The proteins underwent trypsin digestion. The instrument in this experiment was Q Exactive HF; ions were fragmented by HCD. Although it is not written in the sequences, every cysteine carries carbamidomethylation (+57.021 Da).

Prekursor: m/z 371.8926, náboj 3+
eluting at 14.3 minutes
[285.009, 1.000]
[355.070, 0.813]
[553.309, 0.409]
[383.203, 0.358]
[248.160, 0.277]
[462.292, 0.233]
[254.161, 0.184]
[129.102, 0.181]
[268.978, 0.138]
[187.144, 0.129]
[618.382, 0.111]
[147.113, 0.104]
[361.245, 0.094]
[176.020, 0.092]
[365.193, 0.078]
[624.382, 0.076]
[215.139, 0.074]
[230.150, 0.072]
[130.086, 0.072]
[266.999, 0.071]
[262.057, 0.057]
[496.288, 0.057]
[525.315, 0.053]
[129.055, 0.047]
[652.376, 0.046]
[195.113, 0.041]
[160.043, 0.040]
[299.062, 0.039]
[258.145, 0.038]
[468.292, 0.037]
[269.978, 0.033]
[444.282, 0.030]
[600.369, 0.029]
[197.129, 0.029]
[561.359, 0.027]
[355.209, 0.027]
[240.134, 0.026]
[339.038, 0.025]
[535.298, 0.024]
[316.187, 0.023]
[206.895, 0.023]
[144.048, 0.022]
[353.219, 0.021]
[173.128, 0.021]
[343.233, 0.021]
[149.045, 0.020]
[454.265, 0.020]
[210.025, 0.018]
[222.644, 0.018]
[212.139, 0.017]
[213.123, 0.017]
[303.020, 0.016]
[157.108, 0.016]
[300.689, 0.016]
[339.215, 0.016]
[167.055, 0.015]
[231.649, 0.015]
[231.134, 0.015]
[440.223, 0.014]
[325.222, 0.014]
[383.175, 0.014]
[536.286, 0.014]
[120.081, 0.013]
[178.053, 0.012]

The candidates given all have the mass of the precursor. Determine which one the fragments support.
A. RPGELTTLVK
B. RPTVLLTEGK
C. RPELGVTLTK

Answer: C (RPELGVTLTK). The matched b and y ions number 5 for A, 3 for B and 12 for C.

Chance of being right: 99%
Labelled peaks:
* 129.10 = y1-H2O
* 130.09 = y1-NH3
* 147.11 = y1
* 187.14 = int TL-CO
* 197.13 = int TL-H2O
* 215.14 = int TL
* 222.64 = y4-H2O(2+)
* 230.15 = y2-H2O
* 231.13 = y2-NH3
* 231.65 = y4(2+)
* 240.13 = b4-NH3(2+)
* 248.16 = y2
* 254.16 = b2
* 258.15 = int GVT
* 300.69 = y6-H2O(2+)
* 316.19 = int TLT
* 343.23 = y3-H2O
* 355.21 = a3
* 361.25 = y3
* 365.19 = b3-H2O
* 383.20 = b3
* 444.28 = y4-H2O
* 462.29 = y4
* 468.29 = a4
* 496.29 = b4
* 525.32 = a5
* 535.30 = b5-H2O
* 536.29 = b5-NH3
* 553.31 = b5
* 561.36 = y5
* 600.37 = y6-H2O
* 618.38 = y6
* 624.38 = a6
* 652.38 = b6